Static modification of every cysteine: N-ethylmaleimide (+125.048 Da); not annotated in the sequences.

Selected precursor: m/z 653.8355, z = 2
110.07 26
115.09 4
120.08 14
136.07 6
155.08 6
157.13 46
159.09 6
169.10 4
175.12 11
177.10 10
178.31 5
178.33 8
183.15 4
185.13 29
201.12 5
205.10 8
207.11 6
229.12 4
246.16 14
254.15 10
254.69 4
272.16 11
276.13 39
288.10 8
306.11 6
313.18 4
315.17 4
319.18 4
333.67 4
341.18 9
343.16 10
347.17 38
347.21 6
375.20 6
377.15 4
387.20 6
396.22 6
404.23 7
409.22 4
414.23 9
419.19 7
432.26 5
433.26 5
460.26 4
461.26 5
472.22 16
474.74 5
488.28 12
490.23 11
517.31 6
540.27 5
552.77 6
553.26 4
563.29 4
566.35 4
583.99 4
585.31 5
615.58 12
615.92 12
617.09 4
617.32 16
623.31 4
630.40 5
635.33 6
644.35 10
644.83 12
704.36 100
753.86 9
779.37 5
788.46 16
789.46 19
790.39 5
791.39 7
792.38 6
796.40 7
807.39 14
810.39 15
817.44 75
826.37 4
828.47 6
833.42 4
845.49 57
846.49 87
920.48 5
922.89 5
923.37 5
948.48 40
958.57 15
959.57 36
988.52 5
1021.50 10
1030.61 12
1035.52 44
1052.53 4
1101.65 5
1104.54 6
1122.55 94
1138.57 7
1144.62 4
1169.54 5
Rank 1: ALSSMISELEAR
Probability correct: 99%
Other contenders: -
Molecular formula: C54H95N15O20S; Share of listed intensity explained: 46%; Cleavages seen: 10 of 11; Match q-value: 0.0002; Observed mass: 1305.656 Da
Peaks accounted for:
157.13 a2
175.12 y1
185.13 b2
201.12 internal-LS
246.16 y2
254.15 b3-18
272.16 b3
288.10 internal-SSM-18
306.11 internal-SSM
341.18 b4-18
375.20 y3
409.22 y7^2+
419.19 internal-LSSM
472.22 b5-18
474.74 y8^2+
488.28 y4
490.23 b5
552.77 y10-18^2+
553.26 y10-17^2+
585.31 b6-18
617.32 y5
644.83 parent-18^2+
704.36 y6
817.44 y7
948.48 y8
1035.52 y9
1104.54 y10-18
1122.55 y10

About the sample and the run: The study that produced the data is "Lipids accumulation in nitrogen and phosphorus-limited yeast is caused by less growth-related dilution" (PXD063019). The study covers Yarrowia lipolytica and Rhodotorula toruloides. The sample: strain: IFO0880; material: cells; method: label-free data-dependent acquisition, Orbitrap Fusion Lumos. Enzyme: trypsin. Ions fragmented via HCD.